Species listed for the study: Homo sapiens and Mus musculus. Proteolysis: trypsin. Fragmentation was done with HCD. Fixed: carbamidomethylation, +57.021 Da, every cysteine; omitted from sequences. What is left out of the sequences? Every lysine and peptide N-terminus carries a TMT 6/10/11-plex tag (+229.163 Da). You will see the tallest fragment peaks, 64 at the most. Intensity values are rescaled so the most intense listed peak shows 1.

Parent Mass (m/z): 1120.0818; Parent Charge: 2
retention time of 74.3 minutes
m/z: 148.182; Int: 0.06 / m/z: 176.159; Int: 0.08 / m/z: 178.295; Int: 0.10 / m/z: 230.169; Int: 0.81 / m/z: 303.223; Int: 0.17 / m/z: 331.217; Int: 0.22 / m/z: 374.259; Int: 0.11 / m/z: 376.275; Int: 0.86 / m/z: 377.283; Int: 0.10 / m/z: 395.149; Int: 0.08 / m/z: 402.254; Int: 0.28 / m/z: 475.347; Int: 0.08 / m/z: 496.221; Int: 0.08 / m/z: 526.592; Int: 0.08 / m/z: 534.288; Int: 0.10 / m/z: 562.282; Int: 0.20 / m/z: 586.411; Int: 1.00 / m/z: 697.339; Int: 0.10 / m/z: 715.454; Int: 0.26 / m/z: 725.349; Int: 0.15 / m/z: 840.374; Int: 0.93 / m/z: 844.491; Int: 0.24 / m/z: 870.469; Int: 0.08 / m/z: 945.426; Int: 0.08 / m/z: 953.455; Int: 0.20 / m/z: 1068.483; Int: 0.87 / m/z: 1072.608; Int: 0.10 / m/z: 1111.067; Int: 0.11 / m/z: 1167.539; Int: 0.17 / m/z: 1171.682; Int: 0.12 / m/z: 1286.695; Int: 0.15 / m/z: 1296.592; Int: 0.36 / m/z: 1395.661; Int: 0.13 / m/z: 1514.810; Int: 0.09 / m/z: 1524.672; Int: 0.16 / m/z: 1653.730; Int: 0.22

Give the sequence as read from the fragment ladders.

The precursor at m/z 1120.0818, charge 2+, has a neutral mass of 2238.149 Da.

y-ion ladder, read starting at the C-terminus, from H2O plus a proton (19.018):
y1 376.275: +357.257 = K(+229.16)
y3 586.411: +210.136 = a mass that would fit L/I + P
y4 715.454: +129.043 = E
y5 844.491: +129.037 = E
y7 1072.608: +228.117 = a mass that would fit D + L/I, or E + V
y8 1171.682: +99.074 = V
y9 1286.695: +115.013 = D
y11 1514.810: +228.115 = a mass that would fit D + L/I, or E + V
Spacing between the final y ion and MH+: 724.35 = an unassigned stretch

b-ion ladder, read starting at the N-terminus, from a single proton (1.007):
b1 331.217: +330.210 = T with the terminal +229.16
b2 402.254: +71.037 = A
b3 562.282: +160.028 = C(+57.02)
b4 725.349: +163.067 = Y
b5 840.374: +115.025 = D
b6 953.455: +113.081 = L/I
b7 1068.483: +115.028 = D
b8 1167.539: +99.056 = V
b9 1296.592: +129.053 = E
b10 1395.661: +99.069 = V
b12 1653.730: +258.069 = a gap consistent with E + E
Step from the final b ion to the whole peptide (MH+ - H2O): 567.42 = an unassigned stretch

What the steps support is TACYDLDVEVEE[210.136]K; they leave the rest open. L stands for leucine or isoleucine, which have the same mass.

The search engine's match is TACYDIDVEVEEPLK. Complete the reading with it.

210.136 = PL (calculated 210.137)
Total: 2238.150 Da calculated, 2238.149 Da from the precursor.

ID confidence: 99%
Fragment ions:
y_1 376.275
y_3 586.411
y_4 715.454
y_5 844.491
y_7 1072.608
y_8 1171.682
y_9 1286.695
y_11 1514.810
b_1 331.217
b_2 402.254
b_3 562.282
b_4 725.349
b_5 840.374
b_6 953.455
b_7 1068.483
b_8 1167.539
b_9 1296.592
b_10 1395.661
b_12 1653.730
a_1 303.223
a_2 374.259
a_3 534.288
p-H2O 2+ 1111.067
cleaved tag 230.169